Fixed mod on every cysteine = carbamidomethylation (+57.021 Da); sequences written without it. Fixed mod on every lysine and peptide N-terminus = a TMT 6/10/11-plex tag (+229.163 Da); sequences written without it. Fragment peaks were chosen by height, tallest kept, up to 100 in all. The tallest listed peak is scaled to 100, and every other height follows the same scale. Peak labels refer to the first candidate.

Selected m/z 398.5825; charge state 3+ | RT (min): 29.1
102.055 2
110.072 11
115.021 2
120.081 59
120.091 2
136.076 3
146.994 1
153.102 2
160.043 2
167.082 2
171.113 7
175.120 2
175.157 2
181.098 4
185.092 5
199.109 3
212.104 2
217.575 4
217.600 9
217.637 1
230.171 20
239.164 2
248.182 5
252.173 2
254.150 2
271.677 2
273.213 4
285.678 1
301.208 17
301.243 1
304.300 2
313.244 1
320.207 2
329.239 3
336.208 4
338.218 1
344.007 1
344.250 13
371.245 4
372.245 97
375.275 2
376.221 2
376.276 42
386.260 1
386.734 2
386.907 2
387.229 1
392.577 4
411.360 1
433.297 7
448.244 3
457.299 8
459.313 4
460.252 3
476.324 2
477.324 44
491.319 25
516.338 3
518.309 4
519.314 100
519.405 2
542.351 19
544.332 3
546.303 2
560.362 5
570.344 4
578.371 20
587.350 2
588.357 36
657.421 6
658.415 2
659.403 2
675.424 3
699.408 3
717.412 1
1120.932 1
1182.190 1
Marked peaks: {"376.28": "y1 +K", "477.32": "y2 +T", "239.16": "y2^2", "578.37": "y3 +T", "675.42": "y4 +P", "338.22": "y4^2", "301.21": "b1 +A", "372.25": "b2 +A", "519.31": "b3 +F", "717.41": "b5 +PT", "459.31": "y2-H2O", "560.36": "y3-H2O", "657.42": "y4-H2O", "699.41": "b5-H2O", "273.21": "a1", "344.25": "a2", "491.32": "a3", "392.58": "precursor-H2O^3", "171.11": "int. PT-CO", "181.10": "int. PT-H2O", "199.11": "int. PT", "120.08": "immonium F", "230.17": "tag ion"}
ID: AAFPTTK
Certainty: 99%
PTMs: only the fixed ones
Monoisotopic mass: 1192.7222 Da
Share of listed intensity explained: 71%
Bond coverage: 6 of 6
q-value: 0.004
Specificity: one end was not made by the enzyme

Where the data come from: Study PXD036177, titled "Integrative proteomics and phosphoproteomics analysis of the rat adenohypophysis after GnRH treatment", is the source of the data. Origin (species): Rattus norvegicus. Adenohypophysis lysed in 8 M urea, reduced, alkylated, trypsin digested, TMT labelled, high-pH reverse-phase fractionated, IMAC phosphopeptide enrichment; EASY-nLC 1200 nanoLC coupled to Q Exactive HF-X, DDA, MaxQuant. Conditions of this sample: material: adenohypophysis; multiplexed conditions: negative control and GnRH (gonadorelin) treated. Peptides were produced with trypsin as the protease. How were the ions fragmented? By HCD.